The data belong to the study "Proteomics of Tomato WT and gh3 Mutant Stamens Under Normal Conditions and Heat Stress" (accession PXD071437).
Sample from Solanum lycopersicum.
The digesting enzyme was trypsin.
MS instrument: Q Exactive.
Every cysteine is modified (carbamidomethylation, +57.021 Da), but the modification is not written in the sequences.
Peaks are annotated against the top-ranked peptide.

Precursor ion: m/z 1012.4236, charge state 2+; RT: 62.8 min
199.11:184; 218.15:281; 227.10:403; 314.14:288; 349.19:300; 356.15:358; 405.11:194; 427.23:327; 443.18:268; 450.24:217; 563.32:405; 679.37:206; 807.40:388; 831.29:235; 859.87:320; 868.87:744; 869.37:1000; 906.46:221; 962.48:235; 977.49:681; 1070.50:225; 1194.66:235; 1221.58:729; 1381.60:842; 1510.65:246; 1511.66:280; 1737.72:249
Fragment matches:
y2 218.15
y3 349.19
y4 450.24
y5 563.32
y7 807.40
y8 906.46
y9 977.49
y11 1221.58
y12 1381.60
y13 1510.65
y15(2+) 868.87
y15-H2O(2+) 859.87
PE-CO internal 199.11
PE internal 227.10
PEE internal 356.15
ECD internal 405.11
SPEE internal 443.18
y15(2+)+i 869.37
y13+i 1511.66
Peptide candidates:
1. EASPEECDEAVEDLTMAK, 99%
Mods: only the fixed ones | Formula: C81H130N20O36S2 | Monoisotopic mass: 2022.8398 Da | Mass error: -3.5 ppm | From protein: Mitochondrial proton/calcium exchanger protein (LOC101252646, A0A3Q7IQT3) | Organism: Solanum lycopersicum | Observed mass: 2022.833 Da